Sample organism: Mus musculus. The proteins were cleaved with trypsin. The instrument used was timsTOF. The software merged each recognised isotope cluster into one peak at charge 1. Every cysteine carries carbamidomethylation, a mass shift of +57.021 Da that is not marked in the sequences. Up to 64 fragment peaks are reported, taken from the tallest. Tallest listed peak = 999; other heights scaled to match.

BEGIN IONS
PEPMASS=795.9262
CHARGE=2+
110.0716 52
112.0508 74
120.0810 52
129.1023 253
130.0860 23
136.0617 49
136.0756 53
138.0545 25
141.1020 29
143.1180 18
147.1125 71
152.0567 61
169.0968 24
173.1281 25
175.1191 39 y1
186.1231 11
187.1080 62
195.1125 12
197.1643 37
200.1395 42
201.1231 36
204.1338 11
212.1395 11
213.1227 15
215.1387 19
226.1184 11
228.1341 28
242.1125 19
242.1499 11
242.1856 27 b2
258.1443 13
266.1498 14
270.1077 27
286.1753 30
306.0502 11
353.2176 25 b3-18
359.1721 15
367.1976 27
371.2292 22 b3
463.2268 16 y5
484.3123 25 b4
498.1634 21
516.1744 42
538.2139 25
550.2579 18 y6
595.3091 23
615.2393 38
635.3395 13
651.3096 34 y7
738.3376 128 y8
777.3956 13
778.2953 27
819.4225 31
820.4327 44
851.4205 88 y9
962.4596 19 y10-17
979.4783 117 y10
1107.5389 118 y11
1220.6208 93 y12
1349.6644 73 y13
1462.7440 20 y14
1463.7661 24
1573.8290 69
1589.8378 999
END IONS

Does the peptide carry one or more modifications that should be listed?
Modifications to report: none.

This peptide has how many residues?
The peptide has 15 residues.

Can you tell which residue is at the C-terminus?
Arginine, i.e. R.

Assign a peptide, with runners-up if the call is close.
KLELQQLSTSSSGGR, 99%

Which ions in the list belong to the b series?
b2, b3 and b4.

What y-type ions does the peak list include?
y1, y5, y6, y7, y8, y9, y10, y11, y12, y13 and y14.

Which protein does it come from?
Cholecystokinin receptor type A (Cckar, O08786), residues 286 to 300.

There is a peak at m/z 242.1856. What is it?
The identity of the m/z 242.1856 peak is b2: the first 2 residues (KL), charge 1+.